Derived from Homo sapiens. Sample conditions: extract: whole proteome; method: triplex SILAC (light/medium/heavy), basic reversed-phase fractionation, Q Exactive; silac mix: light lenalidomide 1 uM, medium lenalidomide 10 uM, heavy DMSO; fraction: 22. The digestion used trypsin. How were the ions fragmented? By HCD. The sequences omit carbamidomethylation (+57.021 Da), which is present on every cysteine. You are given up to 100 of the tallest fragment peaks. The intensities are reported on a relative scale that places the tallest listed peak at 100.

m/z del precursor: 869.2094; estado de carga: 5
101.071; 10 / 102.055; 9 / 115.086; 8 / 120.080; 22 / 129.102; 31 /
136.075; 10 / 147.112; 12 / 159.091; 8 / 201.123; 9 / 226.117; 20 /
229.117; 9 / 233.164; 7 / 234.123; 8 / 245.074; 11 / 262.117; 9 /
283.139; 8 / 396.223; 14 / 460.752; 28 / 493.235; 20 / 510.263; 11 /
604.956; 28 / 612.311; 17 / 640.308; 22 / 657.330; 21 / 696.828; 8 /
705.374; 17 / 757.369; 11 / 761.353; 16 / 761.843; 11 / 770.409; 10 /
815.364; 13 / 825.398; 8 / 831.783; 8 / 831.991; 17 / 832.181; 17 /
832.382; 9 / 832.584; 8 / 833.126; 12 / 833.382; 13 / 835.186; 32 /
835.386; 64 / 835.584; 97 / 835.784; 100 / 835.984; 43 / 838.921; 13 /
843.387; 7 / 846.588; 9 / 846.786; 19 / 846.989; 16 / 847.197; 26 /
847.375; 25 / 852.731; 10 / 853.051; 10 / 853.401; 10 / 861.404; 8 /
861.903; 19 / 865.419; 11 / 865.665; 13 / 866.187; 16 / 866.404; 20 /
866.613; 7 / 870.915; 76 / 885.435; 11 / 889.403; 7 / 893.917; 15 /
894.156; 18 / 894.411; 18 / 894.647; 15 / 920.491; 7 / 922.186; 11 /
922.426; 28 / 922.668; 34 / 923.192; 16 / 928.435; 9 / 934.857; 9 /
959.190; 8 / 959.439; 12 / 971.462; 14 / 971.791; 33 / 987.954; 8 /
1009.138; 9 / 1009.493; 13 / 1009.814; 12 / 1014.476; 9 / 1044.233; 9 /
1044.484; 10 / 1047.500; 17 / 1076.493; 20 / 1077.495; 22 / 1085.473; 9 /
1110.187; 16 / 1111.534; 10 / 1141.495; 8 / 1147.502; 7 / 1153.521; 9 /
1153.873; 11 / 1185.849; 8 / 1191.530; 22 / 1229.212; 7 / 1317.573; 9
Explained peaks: 101.071 -> immonium Q, 102.055 -> immonium E, 120.080 -> immonium F, 129.102 -> y1-H2O, 136.075 -> immonium Y, 147.112 -> y1, 283.139 -> internal GPQ, 396.223 -> b4, 460.752 -> y9(2+), 493.235 -> b5-NH3, 510.263 -> b5, 604.956 -> y16(3+), 640.308 -> b6-NH3, 657.330 -> b6, 696.828 -> y13(2+), 705.374 -> y7, 761.353 -> y14(2+), 770.409 -> b7, 825.398 -> y15(2+), 835.186 -> y36(5+), 835.386 -> y36(5+) iso1, 835.584 -> y36(5+) iso2, 835.784 -> y36(5+) iso3, 846.588 -> y37(5+), 846.786 -> y37(5+) iso1, 846.989 -> y37(5+) iso2, 847.197 -> y37(5+) iso3, 852.731 -> y22(3+), 885.435 -> b8, 920.491 -> y9, 928.435 -> y24(3+), 971.462 -> y25(3+), 971.791 -> y25(3+) iso1, 1009.138 -> y26(3+), 1014.476 -> b9, 1047.500 -> y27(3+), 1076.493 -> y28(3+), 1110.187 -> y29(3+), 1141.495 -> b29(3+), 1191.530 -> y31(3+), 1229.212 -> y32(3+), 1317.573 -> b12
Best match: LGPQNFIDETSDIENLLKEEEDYKEENNDSKETSGALK, 99%
Modifications: none
Mass error: -4.4 ppm
Bonds covered: 21 of 37
From protein: Ribosome biogenesis protein BMS1 homolog (BMS1, Q14692)
Location: 629-666
Residues the ladder does not order: P3-Q4, N15-L16, L17-D22, E26-D29, S30-K31, E32-L37